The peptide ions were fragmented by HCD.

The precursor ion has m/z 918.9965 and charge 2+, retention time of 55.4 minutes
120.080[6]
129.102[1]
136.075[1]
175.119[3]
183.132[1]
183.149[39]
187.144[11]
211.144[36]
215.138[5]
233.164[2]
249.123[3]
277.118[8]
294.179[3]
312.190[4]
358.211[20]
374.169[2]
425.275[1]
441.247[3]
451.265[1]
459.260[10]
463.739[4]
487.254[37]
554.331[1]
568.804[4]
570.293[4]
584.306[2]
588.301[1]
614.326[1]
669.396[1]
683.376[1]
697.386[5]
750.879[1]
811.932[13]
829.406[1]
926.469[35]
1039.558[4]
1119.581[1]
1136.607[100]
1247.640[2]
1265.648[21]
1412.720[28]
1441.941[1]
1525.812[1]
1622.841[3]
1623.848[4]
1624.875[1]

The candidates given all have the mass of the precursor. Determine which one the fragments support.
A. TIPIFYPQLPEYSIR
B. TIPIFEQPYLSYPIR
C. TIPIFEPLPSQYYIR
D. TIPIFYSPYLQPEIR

The answer is C.

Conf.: 0.99
Assigned peaks:
  120.080 immonium F
  136.075 immonium Y
  175.119 y(1)
  183.149 int(IP-CO)
  187.144 a(2)
  211.144 int(IP)
  215.138 b(2)
  249.123 int(FE-CO)
  277.118 int(FE)
  294.179 b(3)-H2O
  312.190 b(3)
  358.211 int(PIF)
  374.169 int(FEP)
  425.275 b(4)
  451.265 y(3)
  463.739 y(7)^2+
  487.254 int(PIFE)
  554.331 b(5)-H2O
  568.804 y(9)^2+
  584.306 int(PIFEP)
  614.326 y(4)
  683.376 b(6)-H2O
  697.386 int(PIFEPL)
  811.932 y(13)^2+
  829.406 y(6)
  926.469 y(7)
  1039.558 y(8)
  1119.581 y(9)-NH3
  1136.607 y(9)
  1247.640 y(10)-H2O
  1265.648 y(10)
  1412.720 y(11)
  1525.812 y(12)
  1622.841 y(13)
  1623.848 y(13) iso1